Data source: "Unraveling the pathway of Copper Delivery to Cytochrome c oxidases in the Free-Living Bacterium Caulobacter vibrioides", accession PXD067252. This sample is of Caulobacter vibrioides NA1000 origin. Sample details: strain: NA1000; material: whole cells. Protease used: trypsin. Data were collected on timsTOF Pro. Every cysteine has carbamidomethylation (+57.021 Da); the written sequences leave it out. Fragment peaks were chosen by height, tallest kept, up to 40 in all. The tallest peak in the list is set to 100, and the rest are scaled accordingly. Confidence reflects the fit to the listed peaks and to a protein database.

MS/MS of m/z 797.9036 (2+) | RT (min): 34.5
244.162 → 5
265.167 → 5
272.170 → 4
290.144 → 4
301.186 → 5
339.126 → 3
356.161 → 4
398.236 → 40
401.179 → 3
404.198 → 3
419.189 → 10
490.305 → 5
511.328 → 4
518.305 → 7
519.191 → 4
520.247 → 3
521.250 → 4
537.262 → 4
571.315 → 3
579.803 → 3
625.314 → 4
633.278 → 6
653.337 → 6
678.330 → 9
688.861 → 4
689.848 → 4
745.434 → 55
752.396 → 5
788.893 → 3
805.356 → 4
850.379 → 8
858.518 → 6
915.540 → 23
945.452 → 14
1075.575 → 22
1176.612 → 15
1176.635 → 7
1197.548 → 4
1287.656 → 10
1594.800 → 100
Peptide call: AFAETCGLPHLPGPK - 99%
Formula: C72H111N19O20S | Calculated mass: 1593.7973 Da | Precursor error: -2.9 ppm | Matched intensity: 77% | Bond coverage: 11 of 14 | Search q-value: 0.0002 | Protein match: Glucans biosynthesis glucosyltransferase H (opgH, B8GX72) | Order not fixed by the main ion series: A1-F2, P9-H10, P14-K15
Fragment ions:
  244.162 y2
  301.186 y3
  398.236 y4
  511.328 y5
  745.434 y7
  858.518 y8
  915.540 y9
  1075.575 y10
  1176.612 y11
  653.337 y12 2+
  688.861 y13 2+
  290.144 b3
  419.189 b4
  520.247 b5
  850.379 b8
  1197.548 b11
  579.803 y11-H2O 2+
  1287.656 y12-H2O
  401.179 b4-H2O
  788.893 parent-H2O 2+
  1594.800 parent